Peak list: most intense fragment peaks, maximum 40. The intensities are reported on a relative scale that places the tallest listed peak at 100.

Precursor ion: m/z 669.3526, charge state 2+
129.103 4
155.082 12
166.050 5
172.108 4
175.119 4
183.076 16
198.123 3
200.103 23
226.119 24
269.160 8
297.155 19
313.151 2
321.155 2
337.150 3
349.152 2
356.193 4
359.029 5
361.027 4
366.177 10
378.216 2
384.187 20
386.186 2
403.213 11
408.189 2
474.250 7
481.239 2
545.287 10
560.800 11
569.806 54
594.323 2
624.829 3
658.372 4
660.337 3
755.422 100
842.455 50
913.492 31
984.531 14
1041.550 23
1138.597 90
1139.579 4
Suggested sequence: AQPGAASPIAAPMR
Probability: 0.99
Mass error: -1.1 ppm
Explained intensity: 92%
Species: Sordaria macrospora
Measured neutral mass: 1336.691 Da
Cleavage: one end was not made by the enzyme
Order not shown by the fragments: A1-Q2, P12-M13
Fragment annotation:
129.103 4 ?
155.082 12 internal-PG
166.050 5 ?
172.108 4 a2
175.119 4 y1
183.076 16 b2-17
198.123 3 internal-QP-28
200.103 23 b2
226.119 24 internal-QP
269.160 8 a3
297.155 19 b3
313.151 2 ?
321.155 2 ?
337.150 3 b4-17
349.152 2 ?
356.193 4 ?
359.029 5 ?
361.027 4 ?
366.177 10 ?
378.216 2 y7(2+)
384.187 20 internal-PGAAS
386.186 2 y3-17
403.213 11 y3
408.189 2 b5-17
474.250 7 y4
481.239 2 internal-PGAASP
545.287 10 y5
560.800 11 y12-18(2+)
569.806 54 y12(2+)
594.323 2 ?
624.829 3 y13-18(2+)
658.372 4 y6
660.337 3 ?
755.422 100 y7
842.455 50 y8
913.492 31 y9
984.531 14 y10
1041.550 23 y11
1138.597 90 y12
1139.579 4 ?

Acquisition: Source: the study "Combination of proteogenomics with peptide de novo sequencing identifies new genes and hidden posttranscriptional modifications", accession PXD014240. In terms of species, the sample is from Sordaria macrospora. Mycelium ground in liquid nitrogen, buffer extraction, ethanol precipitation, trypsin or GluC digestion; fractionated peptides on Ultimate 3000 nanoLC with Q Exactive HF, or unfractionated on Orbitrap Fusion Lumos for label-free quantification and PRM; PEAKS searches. Sample details: strain: R19027 (wild type); genotype: wild type; genome: PRJNA391581; material: mycelium; time: 7 days; medium: BMM liquid medium; method: trypsin digestion, pH 8. The proteins had been digested by trypsin.